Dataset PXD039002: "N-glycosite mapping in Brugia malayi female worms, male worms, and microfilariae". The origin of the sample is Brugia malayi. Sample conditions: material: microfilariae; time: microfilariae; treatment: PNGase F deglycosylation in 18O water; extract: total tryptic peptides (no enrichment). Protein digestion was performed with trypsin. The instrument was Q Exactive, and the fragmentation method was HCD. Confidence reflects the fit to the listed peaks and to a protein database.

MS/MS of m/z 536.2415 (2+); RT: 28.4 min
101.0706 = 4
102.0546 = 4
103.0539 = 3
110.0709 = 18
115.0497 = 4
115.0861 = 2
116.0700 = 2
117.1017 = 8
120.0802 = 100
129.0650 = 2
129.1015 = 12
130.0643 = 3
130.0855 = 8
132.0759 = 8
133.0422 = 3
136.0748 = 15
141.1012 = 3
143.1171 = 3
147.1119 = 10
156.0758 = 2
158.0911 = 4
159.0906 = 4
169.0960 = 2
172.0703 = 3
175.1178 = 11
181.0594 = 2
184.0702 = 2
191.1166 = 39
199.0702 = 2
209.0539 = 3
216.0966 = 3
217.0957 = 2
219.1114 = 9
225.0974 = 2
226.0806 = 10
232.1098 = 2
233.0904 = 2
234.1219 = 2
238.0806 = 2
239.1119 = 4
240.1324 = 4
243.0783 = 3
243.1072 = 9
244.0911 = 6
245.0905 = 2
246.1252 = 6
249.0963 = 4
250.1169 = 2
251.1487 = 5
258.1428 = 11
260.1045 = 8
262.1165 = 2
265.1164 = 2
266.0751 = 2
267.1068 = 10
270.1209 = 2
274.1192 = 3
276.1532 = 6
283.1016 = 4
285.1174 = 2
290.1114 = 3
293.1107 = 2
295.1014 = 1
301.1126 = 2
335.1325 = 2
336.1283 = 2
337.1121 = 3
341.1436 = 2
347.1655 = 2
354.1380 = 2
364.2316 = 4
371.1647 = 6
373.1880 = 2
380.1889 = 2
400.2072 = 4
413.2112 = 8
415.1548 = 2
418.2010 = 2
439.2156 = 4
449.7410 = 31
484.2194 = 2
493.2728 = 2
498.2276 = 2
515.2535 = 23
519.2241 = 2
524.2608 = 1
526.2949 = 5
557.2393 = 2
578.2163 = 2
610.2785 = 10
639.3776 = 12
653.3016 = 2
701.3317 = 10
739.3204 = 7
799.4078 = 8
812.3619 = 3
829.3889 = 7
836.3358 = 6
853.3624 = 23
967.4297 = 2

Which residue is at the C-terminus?
Lysine, symbol K.

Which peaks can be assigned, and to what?
147.11: y1+; 276.15: y2+; 439.22: y3+; 610.28: y5+; 739.32: y6+; 853.36: y7+; 219.11: b2+; 129.10: y1-H2O+; 130.09: y1-NH3+; 258.14: y2-H2O+; 836.34: y7-NH3+; 191.12: a2+; 283.10: int NEG-H2O; 301.11: int NEG; 335.13: int GNY; 415.15: int NEGN; 102.05: imm(E); 120.08: imm(F); 136.07: imm(Y)

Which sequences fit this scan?
AFNEGNYEK [99%]
Apparently also in the isolation window: NQQWPAGDR (2+, m/z 536.25): 175.12: y1+; 243.11: b2+; 347.17: y3+; 371.16: b3+; 418.20: y4+; 515.25: y5+; 557.24: b4+; 701.33: y6+; 829.39: y7+